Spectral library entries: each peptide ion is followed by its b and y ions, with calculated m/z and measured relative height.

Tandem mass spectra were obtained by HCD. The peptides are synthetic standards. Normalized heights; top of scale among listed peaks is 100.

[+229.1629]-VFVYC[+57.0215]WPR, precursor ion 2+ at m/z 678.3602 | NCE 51
175.119: 36 (y1); 272.172: 23 (y2); 329.239: 69 (b1); 458.251: 4 (y3); 476.307: 100 (b2); 575.375: 57 (b3);
618.282: 3 (y4); 738.439: 9 (b4); 781.345: 2 (y5); 880.413: 2 (y6); 1027.482: 1 (y7)

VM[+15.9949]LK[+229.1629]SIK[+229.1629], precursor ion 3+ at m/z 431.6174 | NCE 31
247.111: 19 (b2); 359.230: 9 (b4(2+)); 360.195: 2 (b3); 376.276: 60 (y1); 402.746: 2 (b5(2+)); 467.328: 52 (y4(2+));
489.360: 14 (y2); 523.871: 100 (y5(2+)); 576.392: 44 (y3); 597.388: 16 (y6(2+)); 717.453: 1 (b4)

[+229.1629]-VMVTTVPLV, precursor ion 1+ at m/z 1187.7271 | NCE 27
328.223: 3 (y3); 329.239: 4 (b1); 460.279: 6 (b2); 559.348: 13 (b3); 660.395: 11 (b4); 761.443: 35 (b5);
860.511: 100 (b6); 1070.648: 6 (b8)

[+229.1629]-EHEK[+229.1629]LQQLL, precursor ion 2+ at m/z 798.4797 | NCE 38
132.102: 2 (y1); 245.186: 2 (y2); 359.213: 31 (b1); 491.790: 34 (b4(2+)); 496.272: 15 (b2); 548.332: 30 (b5(2+));
612.361: 74 (b6(2+)); 619.377: 3 (y8(2+)); 625.314: 20 (b3); 676.390: 100 (b7(2+)); 732.932: 29 (b8(2+)); 971.645: 9 (y6);
982.572: 5 (b4); 1095.656: 4 (b5); 1100.688: 6 (y7); 1223.715: 4 (b6); 1237.747: 8 (y8)

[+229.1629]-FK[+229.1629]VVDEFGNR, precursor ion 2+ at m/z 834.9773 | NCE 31
175.119: 18 (y1); 289.162: 2 (y2); 346.183: 4 (y3); 377.239: 5 (b1); 493.252: 40 (y4); 524.334: 13 (b5(2+));
588.855: 5 (b6(2+)); 622.294: 100 (y5); 646.862: 9 (y9(2+)); 662.389: 7 (b7(2+)); 734.497: 10 (b2); 737.321: 6 (y6);
747.922: 9 (b9(2+)); 833.565: 10 (b3); 932.633: 9 (b4); 935.458: 7 (y8); 1047.660: 98 (b5); 1176.703: 25 (b6);
1292.716: 8 (y9); 1323.771: 3 (b7); 1494.836: 15 (b9)

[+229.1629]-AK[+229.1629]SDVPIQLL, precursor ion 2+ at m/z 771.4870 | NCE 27
132.102: 3 (y1); 245.186: 3 (y2); 301.207: 1 (b1); 373.245: 6 (y3); 480.300: 16 (b5(2+)); 528.826: 7 (b6(2+));
583.381: 14 (y5); 585.368: 26 (b7(2+)); 649.398: 100 (b8(2+)); 658.465: 1 (b2); 682.450: 7 (y6); 705.940: 83 (b9(2+));
860.524: 14 (b4); 959.593: 19 (b5); 1169.729: 8 (b7); 1297.788: 2 (b8)

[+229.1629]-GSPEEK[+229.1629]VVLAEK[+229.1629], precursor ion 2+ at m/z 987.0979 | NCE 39
287.192: 26 (b1); 374.224: 39 (b2); 376.276: 100 (y1); 505.318: 21 (y2); 543.813: 15 (b6(2+)); 576.355: 28 (y3);
593.348: 12 (b7(2+)); 600.319: 27 (b4); 622.921: 3 (y7(2+)); 642.882: 12 (b8(2+)); 687.442: 2 (y8(2+)); 689.440: 25 (y4);
699.424: 5 (b9(2+)); 729.362: 31 (b5); 788.508: 18 (y5); 800.490: 9 (y10(2+)); 887.576: 8 (y6); 1086.620: 53 (b6);
1185.688: 39 (b7); 1244.834: 4 (y7); 1284.756: 25 (b8); 1397.840: 13 (b9); 1468.878: 6 (b10); 1597.920: 4 (b11)

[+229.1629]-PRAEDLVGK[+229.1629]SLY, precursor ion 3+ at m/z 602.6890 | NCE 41
182.081: 6 (y1); 242.166: 5 (b2(2+)); 277.684: 1 (b3(2+)); 295.165: 2 (y2); 342.206: 11 (b4(2+)); 399.719: 100 (b5(2+));
456.261: 10 (b6(2+)); 505.795: 4 (b7(2+)); 534.306: 3 (b8(2+)); 683.404: 2 (b4); 712.935: 4 (b9(2+)); 739.455: 3 (y4);
756.451: 3 (b10(2+)); 796.477: 14 (y5); 798.431: 17 (b5); 895.545: 5 (y6); 911.515: 5 (b6); 1008.629: 4 (y7);
1010.583: 2 (b7); 1067.605: 3 (b8)

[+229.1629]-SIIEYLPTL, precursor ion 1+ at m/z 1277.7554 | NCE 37
233.150: 2 (y2); 317.202: 35 (b1); 330.202: 4 (y3); 430.286: 50 (b2); 543.370: 33 (b3); 672.413: 100 (b4);
835.476: 28 (b5); 948.560: 4 (b6)

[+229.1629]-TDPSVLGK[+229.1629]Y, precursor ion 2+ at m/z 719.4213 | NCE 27
331.218: 7 (b1); 446.245: 100 (b2); 539.339: 3 (y2); 596.361: 13 (y3); 628.884: 19 (b8(2+)); 630.330: 3 (b4);
709.445: 14 (y4); 729.398: 8 (b5); 808.513: 3 (y5); 842.482: 6 (b6); 895.545: 2 (y6); 899.504: 2 (b7);
992.598: 75 (y7); 1107.625: 6 (y8)

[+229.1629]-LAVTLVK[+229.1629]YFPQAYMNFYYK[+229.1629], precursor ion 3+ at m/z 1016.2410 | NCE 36
343.254: 53 (b1); 376.276: 46 (y1); 414.291: 42 (b2); 513.360: 41 (b3); 539.339: 48 (y2); 592.413: 71 (b7(2+));
614.407: 30 (b4); 673.944: 81 (b8(2+)); 702.402: 51 (y3); 727.492: 36 (b5); 747.478: 100 (b9(2+)); 826.560: 31 (b6);
849.471: 28 (y4); 860.034: 35 (b11(2+)); 895.553: 37 (b12(2+)); 963.514: 49 (y5); 977.084: 17 (b13(2+)); 1042.605: 16 (b14(2+));
1094.554: 37 (y6); 1099.626: 29 (b15(2+)); 1173.160: 18 (b16(2+)); 1183.818: 21 (b7); 1257.618: 32 (y7); 1267.682: 20 (y16(2+));
1328.655: 28 (y8); 1346.881: 26 (b8); 1493.950: 22 (b9); 1553.766: 77 (y10); 1700.834: 12 (y11)